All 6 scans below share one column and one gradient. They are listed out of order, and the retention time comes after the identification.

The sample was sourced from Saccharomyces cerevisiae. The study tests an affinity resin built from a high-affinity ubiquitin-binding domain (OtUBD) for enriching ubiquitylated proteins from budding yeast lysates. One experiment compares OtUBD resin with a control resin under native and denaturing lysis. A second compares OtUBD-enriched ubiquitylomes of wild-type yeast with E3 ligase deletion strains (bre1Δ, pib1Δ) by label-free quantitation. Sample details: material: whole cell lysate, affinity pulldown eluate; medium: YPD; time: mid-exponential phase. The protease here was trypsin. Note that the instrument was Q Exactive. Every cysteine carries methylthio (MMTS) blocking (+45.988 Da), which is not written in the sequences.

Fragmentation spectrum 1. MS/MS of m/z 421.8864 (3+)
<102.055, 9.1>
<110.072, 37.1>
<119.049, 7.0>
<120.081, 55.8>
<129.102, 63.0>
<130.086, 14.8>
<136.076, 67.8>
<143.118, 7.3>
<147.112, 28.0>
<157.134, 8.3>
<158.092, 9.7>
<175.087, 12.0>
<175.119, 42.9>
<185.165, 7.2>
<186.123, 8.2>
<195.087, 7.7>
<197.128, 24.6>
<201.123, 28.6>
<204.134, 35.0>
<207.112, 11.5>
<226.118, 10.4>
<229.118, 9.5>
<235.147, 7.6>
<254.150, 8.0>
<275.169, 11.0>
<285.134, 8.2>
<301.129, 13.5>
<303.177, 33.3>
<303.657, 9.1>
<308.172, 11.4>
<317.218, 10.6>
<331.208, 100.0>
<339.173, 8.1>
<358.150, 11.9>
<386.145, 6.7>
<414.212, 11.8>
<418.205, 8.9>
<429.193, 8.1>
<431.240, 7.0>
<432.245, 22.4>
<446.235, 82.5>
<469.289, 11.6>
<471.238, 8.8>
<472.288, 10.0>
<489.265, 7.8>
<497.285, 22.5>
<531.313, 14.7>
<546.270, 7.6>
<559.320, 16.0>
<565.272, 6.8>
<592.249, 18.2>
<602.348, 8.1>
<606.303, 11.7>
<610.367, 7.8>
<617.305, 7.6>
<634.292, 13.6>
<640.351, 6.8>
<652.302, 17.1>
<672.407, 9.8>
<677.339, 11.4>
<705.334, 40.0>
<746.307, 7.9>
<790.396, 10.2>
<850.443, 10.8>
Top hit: IYHGYALDGVR
Estimated probability: 99%
Close rivals: none in contention
Explained peaks:
  331.208 y3+
  446.235 y4+
  136.076 Imm-Y
  175.119 y1+
  705.334 b6+
  110.072 Imm-H
  559.320 y5+
  634.292 b5+
  358.150 int YHG
  414.212 b3+
  606.303 a5+
  677.339 a6+
  850.443 y8+
  158.092 y1-NH3+
  471.238 b4+
RT: 71.3 min

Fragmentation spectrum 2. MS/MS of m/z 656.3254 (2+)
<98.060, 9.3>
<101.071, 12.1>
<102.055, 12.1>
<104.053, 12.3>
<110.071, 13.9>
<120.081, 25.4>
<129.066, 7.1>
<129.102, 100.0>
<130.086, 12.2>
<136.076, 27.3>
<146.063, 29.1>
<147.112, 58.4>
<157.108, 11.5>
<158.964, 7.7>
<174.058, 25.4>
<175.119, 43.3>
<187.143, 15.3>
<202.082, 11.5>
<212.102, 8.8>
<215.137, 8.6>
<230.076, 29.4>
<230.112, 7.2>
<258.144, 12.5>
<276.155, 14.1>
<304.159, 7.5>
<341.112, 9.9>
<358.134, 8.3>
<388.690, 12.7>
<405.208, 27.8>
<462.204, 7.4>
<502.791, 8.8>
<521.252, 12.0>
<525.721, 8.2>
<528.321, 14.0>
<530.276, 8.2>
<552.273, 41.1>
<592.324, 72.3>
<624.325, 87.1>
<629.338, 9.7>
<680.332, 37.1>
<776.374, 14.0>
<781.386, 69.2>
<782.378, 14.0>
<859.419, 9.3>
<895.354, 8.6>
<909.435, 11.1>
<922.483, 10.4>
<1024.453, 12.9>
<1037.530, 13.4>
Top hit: RFPEVM(ox)M(ox)LEK
Estimated probability: 99%
Close rivals: none in contention
Explained peaks:
  129.102 y1-H2O+
  624.325 precursor-CH4SO++
  147.112 y1+
  120.081 Imm-F
  276.155 y2+
  776.374 b6+
  782.378 y6+
  388.690 b6++
  258.144 y2-H2O+
  104.053 Imm-M
  130.086 y1-NH3+
  102.055 Imm-E
  629.338 b5+
  462.204 b7++
RT: 75.9 min

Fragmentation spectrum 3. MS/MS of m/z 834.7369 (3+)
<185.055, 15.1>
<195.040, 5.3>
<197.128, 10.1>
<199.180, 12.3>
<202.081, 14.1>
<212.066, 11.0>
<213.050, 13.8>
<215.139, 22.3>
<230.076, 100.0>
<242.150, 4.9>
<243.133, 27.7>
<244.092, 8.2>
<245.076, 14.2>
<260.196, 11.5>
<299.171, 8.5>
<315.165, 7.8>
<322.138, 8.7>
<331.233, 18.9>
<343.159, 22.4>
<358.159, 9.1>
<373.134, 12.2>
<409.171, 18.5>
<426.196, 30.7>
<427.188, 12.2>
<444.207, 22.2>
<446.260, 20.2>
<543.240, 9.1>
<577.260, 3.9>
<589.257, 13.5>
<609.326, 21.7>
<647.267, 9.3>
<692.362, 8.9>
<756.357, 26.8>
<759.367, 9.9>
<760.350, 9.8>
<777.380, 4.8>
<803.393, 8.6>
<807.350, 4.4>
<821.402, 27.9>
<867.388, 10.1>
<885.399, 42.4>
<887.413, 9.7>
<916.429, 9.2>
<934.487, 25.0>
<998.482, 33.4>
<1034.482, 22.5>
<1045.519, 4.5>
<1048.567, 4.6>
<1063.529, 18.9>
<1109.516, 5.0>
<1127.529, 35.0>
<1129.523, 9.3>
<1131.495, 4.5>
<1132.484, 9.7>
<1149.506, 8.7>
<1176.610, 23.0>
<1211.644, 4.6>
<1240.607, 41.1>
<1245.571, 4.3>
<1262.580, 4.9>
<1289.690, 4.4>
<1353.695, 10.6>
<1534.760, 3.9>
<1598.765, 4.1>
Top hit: DNLTYGLQDEILEIEM(ox)YDALK
Estimated probability: 99%
Close rivals: none in contention
Explained peaks:
  230.076 b2+
  885.399 y7+
  1240.607 y10+
  1127.529 y9+
  998.482 y8+
  426.196 b4-H2O+
  821.402 y7-CH4SO+
  243.133 int EI
  756.357 y6+
  934.487 y8-CH4SO+
  1176.610 y10-CH4SO+
  343.159 b3+
  215.139 int LT
  444.207 b4+
  609.326 y5+
  446.260 y4+
  1063.529 y9-CH4SO+
  331.233 y3+
  245.076 int DE
  202.081 a2+
  213.050 b2-NH3+
  589.257 b5-H2O+
  373.134 int QDE
  260.196 y2+
  212.066 b2-H2O+
  1353.695 y11+
  197.128 int LT-H2O
  867.388 y7-H2O+
  759.367 b7-H2O+
  760.350 b7-NH3+
  1132.484 b10-NH3+
  887.413 b8-H2O+
  647.267 b6-NH3+
  358.159 int DEI
  692.362 y6-CH4SO+
  1149.506 b10+
  322.138 int TYG
  299.171 int GLQ
  244.092 int QD
  315.165 a3+
  1109.516 y9-H2O+
  242.150 int LQ
  1262.580 b11+
  777.380 b7+
  1131.495 b10-H2O+
  1289.690 y11-CH4SO+
  1245.571 b11-NH3+
RT: 163.1 min

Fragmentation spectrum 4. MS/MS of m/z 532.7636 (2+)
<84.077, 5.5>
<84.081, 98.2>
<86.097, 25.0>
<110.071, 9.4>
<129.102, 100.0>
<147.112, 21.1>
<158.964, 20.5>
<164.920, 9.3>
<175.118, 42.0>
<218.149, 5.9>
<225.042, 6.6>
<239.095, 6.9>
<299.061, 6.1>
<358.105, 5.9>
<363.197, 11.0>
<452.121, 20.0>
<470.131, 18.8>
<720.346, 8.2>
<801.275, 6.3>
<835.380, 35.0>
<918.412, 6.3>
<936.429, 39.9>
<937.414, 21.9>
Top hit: KTDIEDTSR
Estimated probability: 99%
Close rivals: none in contention
Explained peaks:
  84.081 Imm-K-NH3
  175.118 y1+
  936.429 y8+
  835.380 y7+
  86.097 Imm-L/I
  363.197 y3+
  720.346 y6+
  918.412 y8-H2O+
RT: 26.1 min

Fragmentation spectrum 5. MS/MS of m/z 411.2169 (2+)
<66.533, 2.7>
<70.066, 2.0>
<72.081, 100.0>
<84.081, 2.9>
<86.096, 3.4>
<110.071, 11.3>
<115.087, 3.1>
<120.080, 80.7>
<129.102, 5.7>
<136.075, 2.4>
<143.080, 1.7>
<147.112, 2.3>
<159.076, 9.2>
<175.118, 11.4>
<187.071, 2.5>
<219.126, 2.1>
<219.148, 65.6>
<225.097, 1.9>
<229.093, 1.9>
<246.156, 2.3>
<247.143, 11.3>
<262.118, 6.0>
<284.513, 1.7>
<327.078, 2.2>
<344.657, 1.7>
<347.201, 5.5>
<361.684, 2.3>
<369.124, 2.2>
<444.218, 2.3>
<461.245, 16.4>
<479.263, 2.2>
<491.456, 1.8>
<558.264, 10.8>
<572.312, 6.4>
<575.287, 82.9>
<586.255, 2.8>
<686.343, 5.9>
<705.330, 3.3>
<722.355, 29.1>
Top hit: VFNNTAR
Estimated probability: 99%
Close rivals: none in contention
Explained peaks:
  72.081 Imm-V
  575.287 y5+
  120.080 Imm-F
  219.148 a2+
  722.355 y6+
  461.245 y4+
  175.118 y1+
  247.143 b2+
  558.264 b5-H2O+
  262.118 int FN
  347.201 y3+
  705.330 y6-NH3+
  444.218 y4-NH3+
  361.684 y6++
  246.156 y2+
  229.093 int NN
RT: 30.7 min

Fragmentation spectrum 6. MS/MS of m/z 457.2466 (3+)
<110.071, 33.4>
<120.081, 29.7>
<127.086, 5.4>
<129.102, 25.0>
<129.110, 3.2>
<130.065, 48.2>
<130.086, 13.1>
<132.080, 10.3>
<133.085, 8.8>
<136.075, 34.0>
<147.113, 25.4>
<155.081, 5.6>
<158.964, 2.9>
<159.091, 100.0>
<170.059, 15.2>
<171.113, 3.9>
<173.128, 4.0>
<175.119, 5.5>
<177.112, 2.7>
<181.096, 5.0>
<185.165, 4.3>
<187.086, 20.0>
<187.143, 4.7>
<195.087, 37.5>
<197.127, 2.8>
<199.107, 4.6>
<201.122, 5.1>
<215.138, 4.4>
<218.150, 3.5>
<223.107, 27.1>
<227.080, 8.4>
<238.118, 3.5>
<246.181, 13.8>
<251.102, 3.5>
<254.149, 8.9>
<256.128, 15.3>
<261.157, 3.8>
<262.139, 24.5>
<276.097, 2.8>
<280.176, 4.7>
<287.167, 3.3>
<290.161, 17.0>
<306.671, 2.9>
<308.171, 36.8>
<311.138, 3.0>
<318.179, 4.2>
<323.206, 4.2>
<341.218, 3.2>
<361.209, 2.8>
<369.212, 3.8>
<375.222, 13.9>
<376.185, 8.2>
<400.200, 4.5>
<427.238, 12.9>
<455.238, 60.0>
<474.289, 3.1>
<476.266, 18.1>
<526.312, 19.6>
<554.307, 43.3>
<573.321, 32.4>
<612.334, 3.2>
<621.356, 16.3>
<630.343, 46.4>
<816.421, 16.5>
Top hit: HGIFVWGPTIDK
Estimated probability: 99%
Close rivals: none in contention
Explained peaks:
  159.091 Imm-W
  455.238 b4+
  630.343 y6+
  554.307 b5+
  195.087 b2+
  308.171 b3+
  110.071 Imm-H
  573.321 y5+
  120.081 Imm-F
  147.113 y1+
  129.102 y1-H2O+
  262.139 y2+
  526.312 a5+
  476.266 y4+
  290.161 b3-H2O+
  816.421 y7+
  256.128 int GPT
  375.222 y3+
  130.086 y1-NH3+
  155.081 int GP
  127.086 int GP-CO
  181.096 int PT-H2O
  280.176 a3+
  187.143 int TI-CO
  199.107 int PT
  400.200 y7-NH3++
  215.138 int TI
  318.179 int GIF
  171.113 int GI
  261.157 int IF
  369.212 int GPTI
  238.118 int GPT-H2O
  287.167 y5++
  612.334 y6-H2O+
  306.671 y6-H2O++
  197.127 int TI-H2O
RT: 122.3 min